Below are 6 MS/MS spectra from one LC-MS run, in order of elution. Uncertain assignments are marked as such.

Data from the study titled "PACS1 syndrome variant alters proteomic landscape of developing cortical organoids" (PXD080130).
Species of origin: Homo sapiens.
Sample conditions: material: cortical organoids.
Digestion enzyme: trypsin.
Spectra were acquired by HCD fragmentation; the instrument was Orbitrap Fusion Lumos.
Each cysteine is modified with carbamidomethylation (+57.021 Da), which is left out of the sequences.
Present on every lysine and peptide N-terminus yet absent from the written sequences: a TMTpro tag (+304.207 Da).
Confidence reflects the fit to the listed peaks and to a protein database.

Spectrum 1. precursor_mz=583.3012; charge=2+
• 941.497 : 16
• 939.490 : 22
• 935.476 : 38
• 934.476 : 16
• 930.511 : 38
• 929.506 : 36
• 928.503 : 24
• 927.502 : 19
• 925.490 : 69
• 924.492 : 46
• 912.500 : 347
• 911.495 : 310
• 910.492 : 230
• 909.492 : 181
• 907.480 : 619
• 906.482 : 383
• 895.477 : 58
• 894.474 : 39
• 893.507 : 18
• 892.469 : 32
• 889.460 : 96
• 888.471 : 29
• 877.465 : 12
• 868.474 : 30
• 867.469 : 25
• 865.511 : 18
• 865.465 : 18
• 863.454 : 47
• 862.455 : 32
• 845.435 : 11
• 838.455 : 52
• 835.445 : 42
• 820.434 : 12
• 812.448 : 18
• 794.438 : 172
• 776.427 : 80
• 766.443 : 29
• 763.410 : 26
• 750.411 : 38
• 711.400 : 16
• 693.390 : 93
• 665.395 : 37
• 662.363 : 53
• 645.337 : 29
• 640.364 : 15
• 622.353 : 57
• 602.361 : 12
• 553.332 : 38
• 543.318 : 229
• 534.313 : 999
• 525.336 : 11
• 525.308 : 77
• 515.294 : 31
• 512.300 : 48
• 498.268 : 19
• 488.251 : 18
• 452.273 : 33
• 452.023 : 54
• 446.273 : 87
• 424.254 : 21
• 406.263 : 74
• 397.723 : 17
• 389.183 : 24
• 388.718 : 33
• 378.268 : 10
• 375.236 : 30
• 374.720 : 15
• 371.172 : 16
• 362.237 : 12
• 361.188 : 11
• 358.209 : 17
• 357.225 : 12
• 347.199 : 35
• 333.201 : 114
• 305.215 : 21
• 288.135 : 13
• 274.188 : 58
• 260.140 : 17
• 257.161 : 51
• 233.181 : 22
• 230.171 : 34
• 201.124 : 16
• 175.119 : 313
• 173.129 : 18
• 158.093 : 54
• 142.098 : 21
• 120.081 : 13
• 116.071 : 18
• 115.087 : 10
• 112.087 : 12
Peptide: TFS(+79.97)ATVR
Match probability: 0.98
Alternatives: none close
Organism: Homo sapiens
Assignments: y1+ = 175.119, y2+ = 274.188, y3+ = 375.236, y4+ = 446.273, b1+ = 406.263, b2+ = 553.332, y1-NH3+ = 158.093, y2-NH3+ = 257.161, y3-H2O+ = 357.225, y3-NH3+ = 358.209, y5-H3PO4+ = 515.294, y6-H3PO4+ = 662.363, b3-H3PO4+ = 622.353, b4-H3PO4+ = 693.390, b5-H3PO4+ = 794.438, b6-H3PO4+ = 893.507, a1+ = 378.268, a2+ = 525.336, precursor-H3PO4++ = 534.313, R-NH3 immonium = 112.087, F immonium = 120.081, whole tag = 305.215

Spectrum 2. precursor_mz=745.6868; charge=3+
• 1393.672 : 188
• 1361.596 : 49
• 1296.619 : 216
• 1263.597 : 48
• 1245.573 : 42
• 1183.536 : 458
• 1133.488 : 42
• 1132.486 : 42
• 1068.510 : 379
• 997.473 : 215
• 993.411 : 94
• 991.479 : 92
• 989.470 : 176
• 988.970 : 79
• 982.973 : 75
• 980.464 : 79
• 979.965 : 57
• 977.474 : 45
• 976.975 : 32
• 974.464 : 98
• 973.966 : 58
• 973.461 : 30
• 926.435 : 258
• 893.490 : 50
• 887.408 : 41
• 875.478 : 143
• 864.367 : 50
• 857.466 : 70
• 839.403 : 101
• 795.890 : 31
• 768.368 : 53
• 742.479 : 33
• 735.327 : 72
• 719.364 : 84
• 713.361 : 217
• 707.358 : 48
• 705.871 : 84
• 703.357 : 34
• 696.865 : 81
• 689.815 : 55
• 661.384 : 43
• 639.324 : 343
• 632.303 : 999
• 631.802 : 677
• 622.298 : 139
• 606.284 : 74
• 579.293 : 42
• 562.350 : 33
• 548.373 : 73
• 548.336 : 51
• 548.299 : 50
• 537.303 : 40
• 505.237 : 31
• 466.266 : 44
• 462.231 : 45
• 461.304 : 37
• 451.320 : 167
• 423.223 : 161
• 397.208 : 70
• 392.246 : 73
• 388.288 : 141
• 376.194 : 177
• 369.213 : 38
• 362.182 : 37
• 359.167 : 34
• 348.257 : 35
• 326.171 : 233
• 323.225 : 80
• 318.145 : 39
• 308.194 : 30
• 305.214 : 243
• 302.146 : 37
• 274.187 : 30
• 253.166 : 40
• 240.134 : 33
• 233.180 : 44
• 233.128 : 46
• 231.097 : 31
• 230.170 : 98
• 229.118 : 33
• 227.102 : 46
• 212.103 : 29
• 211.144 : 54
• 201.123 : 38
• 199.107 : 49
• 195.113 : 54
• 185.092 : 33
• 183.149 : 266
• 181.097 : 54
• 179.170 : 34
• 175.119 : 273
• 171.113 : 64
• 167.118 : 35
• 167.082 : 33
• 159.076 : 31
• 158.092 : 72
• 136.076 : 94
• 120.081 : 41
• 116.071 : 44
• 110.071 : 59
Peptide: SSS(+79.97)LVDIREEETEGGSR
Match probability: 0.50
Alternatives: SS(+79.97)SLVDIREEETEGGSR [0.45]
Too few site-determining ions to place the modification firmly.
Organism: Homo sapiens
Assignments, taking the likeliest candidate: y1+ = 175.119, y4+ = 376.194, y5+ = 505.237, y6+ = 606.284, y7+ = 735.327, y8+ = 864.367, y9+ = 993.411, y11++ = 631.802, b1+ = 392.246, b6+ = 973.461, y1-NH3+ = 158.092, y3-NH3+ = 302.146, y4-NH3+ = 359.167, y10-NH3+ = 1132.486, y11-NH3+ = 1245.573, b3-H3PO4+ = 548.299, b4-H3PO4+ = 661.384, b6-H3PO4+ = 875.478, whole tag = 305.214, y11++ isotope = 632.303, y10-NH3+ isotope = 1133.488

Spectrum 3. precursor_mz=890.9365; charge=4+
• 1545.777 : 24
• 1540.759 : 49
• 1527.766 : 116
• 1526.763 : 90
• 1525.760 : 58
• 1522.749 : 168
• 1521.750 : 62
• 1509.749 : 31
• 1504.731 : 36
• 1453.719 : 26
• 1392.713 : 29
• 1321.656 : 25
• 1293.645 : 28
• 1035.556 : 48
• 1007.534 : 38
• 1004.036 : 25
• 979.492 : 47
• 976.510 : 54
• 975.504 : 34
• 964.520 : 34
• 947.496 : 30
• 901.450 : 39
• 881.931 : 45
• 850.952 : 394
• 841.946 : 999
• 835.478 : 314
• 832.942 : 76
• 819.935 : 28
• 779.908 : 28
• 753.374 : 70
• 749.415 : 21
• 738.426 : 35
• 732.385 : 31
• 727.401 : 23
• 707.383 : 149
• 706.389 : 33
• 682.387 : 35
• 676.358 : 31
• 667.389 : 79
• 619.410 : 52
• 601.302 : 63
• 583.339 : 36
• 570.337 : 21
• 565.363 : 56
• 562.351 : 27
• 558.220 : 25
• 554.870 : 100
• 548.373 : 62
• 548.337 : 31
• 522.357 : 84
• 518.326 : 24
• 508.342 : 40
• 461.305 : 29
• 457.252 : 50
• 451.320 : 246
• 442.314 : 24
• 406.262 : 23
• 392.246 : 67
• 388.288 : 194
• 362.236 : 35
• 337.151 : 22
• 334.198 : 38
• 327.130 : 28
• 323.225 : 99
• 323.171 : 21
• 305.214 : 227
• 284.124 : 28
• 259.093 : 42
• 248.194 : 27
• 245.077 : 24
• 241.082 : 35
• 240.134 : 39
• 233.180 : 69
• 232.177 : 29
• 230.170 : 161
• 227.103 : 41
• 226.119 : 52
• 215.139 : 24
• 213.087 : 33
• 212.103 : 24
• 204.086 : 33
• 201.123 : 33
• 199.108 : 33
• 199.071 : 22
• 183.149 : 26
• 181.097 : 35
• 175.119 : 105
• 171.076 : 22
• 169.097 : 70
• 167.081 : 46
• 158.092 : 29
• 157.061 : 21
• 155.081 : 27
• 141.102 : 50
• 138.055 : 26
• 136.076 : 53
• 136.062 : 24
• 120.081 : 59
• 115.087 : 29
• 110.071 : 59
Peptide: SYS(+79.97)EPEKM(+15.99)NEVGIVEEAEPAPLGPQR
Match probability: 0.90
Alternatives: none close
Organism: Homo sapiens
Assignments: y1+ = 175.119, y4+ = 457.252, y5+ = 570.337, y6+ = 667.389, y6++ = 334.198, y7+ = 738.426, y8+ = 835.478, y9+ = 964.520, y10+ = 1035.556, y12+ = 1293.645, y13+ = 1392.713, b1+ = 392.246, b7+ = 1509.749, y1-NH3+ = 158.092, y9-NH3+ = 947.496, y15-NH3+ = 1545.777, b4-H3PO4+ = 753.374, b7-H3PO4++ = 706.389, b8-H3PO4++ = 779.908, b10-H3PO4++ = 901.450, b12-H3PO4++ = 979.492, Y immonium = 136.076, whole tag = 305.214

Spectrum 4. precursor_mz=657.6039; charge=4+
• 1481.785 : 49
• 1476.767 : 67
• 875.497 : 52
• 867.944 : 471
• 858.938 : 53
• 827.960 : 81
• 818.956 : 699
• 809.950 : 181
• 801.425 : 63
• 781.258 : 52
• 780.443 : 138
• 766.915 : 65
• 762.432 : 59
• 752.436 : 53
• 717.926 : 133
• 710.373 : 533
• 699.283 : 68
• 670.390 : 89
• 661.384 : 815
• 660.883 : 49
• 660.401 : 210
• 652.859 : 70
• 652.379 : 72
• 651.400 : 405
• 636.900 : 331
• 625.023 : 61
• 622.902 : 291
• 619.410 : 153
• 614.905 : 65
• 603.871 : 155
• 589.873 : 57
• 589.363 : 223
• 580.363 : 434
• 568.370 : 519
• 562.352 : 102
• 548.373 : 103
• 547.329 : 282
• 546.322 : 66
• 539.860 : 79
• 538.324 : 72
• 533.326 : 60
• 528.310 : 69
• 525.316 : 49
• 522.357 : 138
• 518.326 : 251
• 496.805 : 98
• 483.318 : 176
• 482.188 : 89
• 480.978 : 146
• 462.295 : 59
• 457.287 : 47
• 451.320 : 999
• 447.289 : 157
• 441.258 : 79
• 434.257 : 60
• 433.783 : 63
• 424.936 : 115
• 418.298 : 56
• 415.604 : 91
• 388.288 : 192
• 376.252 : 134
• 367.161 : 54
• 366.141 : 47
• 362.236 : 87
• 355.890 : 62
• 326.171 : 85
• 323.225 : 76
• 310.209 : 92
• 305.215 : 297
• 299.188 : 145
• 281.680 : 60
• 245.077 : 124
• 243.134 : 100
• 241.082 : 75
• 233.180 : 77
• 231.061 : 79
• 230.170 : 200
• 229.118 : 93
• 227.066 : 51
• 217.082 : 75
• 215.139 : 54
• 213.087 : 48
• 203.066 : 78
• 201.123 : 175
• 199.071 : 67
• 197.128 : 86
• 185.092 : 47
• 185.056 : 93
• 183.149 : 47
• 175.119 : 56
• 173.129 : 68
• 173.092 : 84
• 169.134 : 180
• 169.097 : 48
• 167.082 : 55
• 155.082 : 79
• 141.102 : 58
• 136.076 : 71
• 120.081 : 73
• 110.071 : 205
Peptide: EKGS(+79.97)TLDLSDLEAEK
Match probability: 0.90
Alternatives: EKGST(+79.97)LDLSDLEAEK [0.05]
Too few site-determining ions to place the modification firmly.
Organism: Homo sapiens
Assignments, taking the likeliest candidate: y1+ = 451.320, y2+ = 580.363, y3+ = 651.400, y4+ = 780.443, b1+ = 434.257, b2++ = 433.783, b3++ = 462.295, b6++ = 652.859, b7++ = 710.373, b8++ = 766.915, b10++ = 867.944, y2-H2O+ = 562.352, y2-H2O++ = 281.680, y4-H2O+ = 762.432, b4-H3PO4++ = 496.805, b5-H3PO4++ = 547.329, b6-H3PO4++ = 603.871, b7-H3PO4++ = 661.384, b8-H3PO4++ = 717.926, b9-H2O++ = 801.425, b10-H3PO4++ = 818.956, b10-H2O++ = 858.938, b11-H3PO4++ = 875.497, int(LS-CO) = 173.129, int(SD-H2O) = 185.056, int(TL-H2O) = 197.128, int(LS) = 201.123, int(SD) = 203.066, int(TL) = 215.139, int(LD) = 229.118, int(LE) = 243.134, whole tag = 305.215

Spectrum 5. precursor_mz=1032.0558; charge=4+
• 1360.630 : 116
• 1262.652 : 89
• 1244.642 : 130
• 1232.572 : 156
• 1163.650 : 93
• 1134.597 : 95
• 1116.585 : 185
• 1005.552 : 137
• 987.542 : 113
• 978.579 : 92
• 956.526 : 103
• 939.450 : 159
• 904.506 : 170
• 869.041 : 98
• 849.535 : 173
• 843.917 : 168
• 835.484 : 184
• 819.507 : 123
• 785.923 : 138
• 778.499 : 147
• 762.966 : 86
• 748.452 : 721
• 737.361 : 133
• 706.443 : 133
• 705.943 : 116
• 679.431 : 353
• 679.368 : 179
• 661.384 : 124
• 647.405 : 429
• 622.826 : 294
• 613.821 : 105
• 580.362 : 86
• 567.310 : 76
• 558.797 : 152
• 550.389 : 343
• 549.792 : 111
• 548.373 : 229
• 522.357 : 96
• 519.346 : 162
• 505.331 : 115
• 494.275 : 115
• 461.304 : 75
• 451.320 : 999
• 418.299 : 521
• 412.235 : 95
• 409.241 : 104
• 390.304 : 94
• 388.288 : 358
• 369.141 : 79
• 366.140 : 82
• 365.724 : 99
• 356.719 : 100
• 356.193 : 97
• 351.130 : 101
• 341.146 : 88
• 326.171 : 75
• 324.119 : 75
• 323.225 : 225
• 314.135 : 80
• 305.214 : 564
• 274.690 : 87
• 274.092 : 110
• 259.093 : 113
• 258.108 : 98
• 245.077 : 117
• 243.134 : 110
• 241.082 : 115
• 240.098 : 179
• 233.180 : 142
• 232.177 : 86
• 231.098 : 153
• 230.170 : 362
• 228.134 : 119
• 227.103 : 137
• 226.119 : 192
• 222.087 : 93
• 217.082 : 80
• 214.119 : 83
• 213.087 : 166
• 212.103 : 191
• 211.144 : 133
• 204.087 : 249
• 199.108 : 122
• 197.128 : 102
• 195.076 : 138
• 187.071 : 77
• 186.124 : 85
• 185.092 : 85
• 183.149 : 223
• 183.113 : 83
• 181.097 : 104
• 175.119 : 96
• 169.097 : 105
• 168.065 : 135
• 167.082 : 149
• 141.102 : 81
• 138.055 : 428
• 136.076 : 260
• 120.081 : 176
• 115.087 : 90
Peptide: LTQTSS(+79.97)TEQLNVLETETEVLNKEAVEVK
Match probability: 0.55
Alternatives: LTQTSST(+79.97)EQLNVLETETEVLNKEAVEVK [0.25]; LTQTS(+79.97)STEQLNVLETETEVLNKEAVEVK [0.15]
Too few site-determining ions to place the modification firmly.
Organism: Homo sapiens
Assignments, taking the likeliest candidate: y1+ = 451.320, y2+ = 550.389, y3+ = 679.431, y4+ = 778.499, y5+ = 849.535, y6+ = 978.579, y7++ = 705.943, y8++ = 762.966, y9++ = 819.507, y10++ = 869.041, y15++ = 1163.650, b1+ = 418.299, b2+ = 519.346, b3+ = 647.405, b4+ = 748.452, b5+ = 835.484, b8+ = 1232.572, b9+ = 1360.630, b6-H3PO4+ = 904.506, b7-H3PO4+ = 1005.552, b8-H3PO4+ = 1134.597, b9-H3PO4+ = 1262.652, a1+ = 390.304, int(QLN) = 356.193, whole tag = 305.214, y7++ isotope = 706.443

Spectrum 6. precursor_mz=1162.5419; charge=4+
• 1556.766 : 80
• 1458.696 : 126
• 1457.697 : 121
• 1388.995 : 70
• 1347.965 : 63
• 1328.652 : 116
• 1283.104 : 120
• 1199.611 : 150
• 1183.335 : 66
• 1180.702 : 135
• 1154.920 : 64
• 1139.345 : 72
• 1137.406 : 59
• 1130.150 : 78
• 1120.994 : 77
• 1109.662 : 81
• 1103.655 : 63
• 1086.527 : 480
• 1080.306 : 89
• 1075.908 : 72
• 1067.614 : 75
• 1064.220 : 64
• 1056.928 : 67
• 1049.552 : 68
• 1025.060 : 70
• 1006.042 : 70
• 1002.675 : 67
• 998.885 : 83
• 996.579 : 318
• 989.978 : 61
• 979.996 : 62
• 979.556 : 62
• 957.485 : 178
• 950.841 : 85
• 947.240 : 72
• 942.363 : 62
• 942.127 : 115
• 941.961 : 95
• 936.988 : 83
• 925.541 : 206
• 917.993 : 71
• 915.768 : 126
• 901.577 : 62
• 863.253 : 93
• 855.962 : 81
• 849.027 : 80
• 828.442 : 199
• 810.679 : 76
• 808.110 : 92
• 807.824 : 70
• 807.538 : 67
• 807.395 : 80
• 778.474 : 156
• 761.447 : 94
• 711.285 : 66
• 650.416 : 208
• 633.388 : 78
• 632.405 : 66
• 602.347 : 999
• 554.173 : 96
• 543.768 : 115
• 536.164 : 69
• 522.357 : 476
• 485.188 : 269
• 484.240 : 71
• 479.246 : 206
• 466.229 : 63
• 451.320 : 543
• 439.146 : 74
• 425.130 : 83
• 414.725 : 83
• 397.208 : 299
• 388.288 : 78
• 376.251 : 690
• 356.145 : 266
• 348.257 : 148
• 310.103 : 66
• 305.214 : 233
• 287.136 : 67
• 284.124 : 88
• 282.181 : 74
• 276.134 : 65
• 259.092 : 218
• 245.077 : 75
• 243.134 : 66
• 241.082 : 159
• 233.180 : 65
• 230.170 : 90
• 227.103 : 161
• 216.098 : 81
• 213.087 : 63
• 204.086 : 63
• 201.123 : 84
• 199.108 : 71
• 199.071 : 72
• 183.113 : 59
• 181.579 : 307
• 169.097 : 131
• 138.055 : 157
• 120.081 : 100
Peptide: APEPEEEIEEVEES(+79.97)EDEGEDPALDSLSQAIAFQQAK
Match probability: 0.35
Alternatives: APEPEEEIEEVEESEDEGEDPALDS(+79.97)LSQAIAFQQAK [0.30]; APEPEEEIEEVEESEDEGEDPALDSLS(+79.97)QAIAFQQAK [0.30]
Too few site-determining ions to place the modification firmly.
Organism: Homo sapiens
Assignments, taking the likeliest candidate: y1+ = 451.320, y2+ = 522.357, y3+ = 650.416, y4+ = 778.474, y5+ = 925.541, y6+ = 996.579, y7+ = 1109.662, y8+ = 1180.702, y13++ = 855.962, b1+ = 376.251, b3+ = 602.347, b5+ = 828.442, b6+ = 957.485, b7+ = 1086.527, b8+ = 1199.611, b9+ = 1328.652, b10+ = 1457.697, b11+ = 1556.766, y3-H2O+ = 632.405, y3-NH3+ = 633.388, y4-NH3+ = 761.447, y6-NH3+ = 979.556, a1+ = 348.257, int(PA) = 169.097, int(SL-H2O) = 183.113, int(PE-CO) = 199.108, int(SL) = 201.123, int(DP) = 213.087, int(SQ) = 216.098, int(PE) = 227.103, int(EE-H2O) = 241.082, int(EI) = 243.134, int(ED) = 245.077, int(EE) = 259.092, int(FQ) = 276.134, int(PAL) = 282.181, int(DPA) = 284.124, int(SQA) = 287.136, int(EPE) = 356.145, int(DPAL) = 397.208, int(PALDS) = 484.240, int(EPEE) = 485.188, int(PEPEEE) = 711.285, F immonium = 120.081, whole tag = 305.214, b10+ isotope = 1458.696